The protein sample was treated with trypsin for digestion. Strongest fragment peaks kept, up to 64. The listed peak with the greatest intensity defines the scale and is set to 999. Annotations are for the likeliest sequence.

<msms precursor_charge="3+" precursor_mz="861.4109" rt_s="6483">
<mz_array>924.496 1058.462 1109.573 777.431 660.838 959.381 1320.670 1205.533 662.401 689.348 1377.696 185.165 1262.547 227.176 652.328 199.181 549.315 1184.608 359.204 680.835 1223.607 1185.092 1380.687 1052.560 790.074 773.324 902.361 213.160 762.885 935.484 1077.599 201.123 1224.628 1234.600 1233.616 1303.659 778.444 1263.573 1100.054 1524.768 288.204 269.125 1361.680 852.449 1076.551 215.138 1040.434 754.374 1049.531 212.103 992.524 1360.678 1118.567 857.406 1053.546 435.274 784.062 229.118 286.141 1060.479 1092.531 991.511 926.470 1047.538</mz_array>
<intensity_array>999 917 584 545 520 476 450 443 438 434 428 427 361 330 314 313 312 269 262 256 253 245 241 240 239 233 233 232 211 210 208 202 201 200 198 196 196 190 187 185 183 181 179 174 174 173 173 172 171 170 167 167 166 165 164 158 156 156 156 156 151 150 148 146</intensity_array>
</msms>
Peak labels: 288.204 -> y2 +IR, 435.274 -> y3 +F, 549.315 -> y4 +N, 662.401 -> y5 +L, 777.431 -> y6 +D, 924.496 -> y7 +F, 1052.560 -> y8 +Q, 1109.573 -> y9 +G, 1223.607 -> y10 +N, 1320.670 -> y11 +P, 660.838 -> y11^2, 1377.696 -> y12 +G, 689.348 -> y12^2, 1524.768 -> y13 +F, 762.885 -> y13^2, 773.324 -> b7, 902.361 -> b8 +E, 959.381 -> b9 +G, 1058.462 -> b10 +V, 1205.533 -> b11 +F, 1262.547 -> b12 +G, 1092.531 -> y9-NH3, 1303.659 -> y11-NH3, 652.328 -> y11-NH3^2, 1360.678 -> y12-NH3, 680.835 -> y12-NH3^2, 754.374 -> y13-NH3^2, 201.123 -> internal-EV-CO, 212.103 -> internal-PN, 229.118 -> internal-EV, 269.125 -> internal-GPN, 286.141 -> internal-VEG, 1361.680 -> y12-NH3 13C
Call: KDEGDEVEGVFGPNGQFDLNFIR (99%)
Modifications: none; Theoretical neutral mass: 2581.2085 Da; Mass error: +0.9 ppm; Explained intensity: 63%; Bond coverage: 15 of 22; Precursor neutral mass: 2581.211 Da; Order taken from the database: K1-V7, I22-R23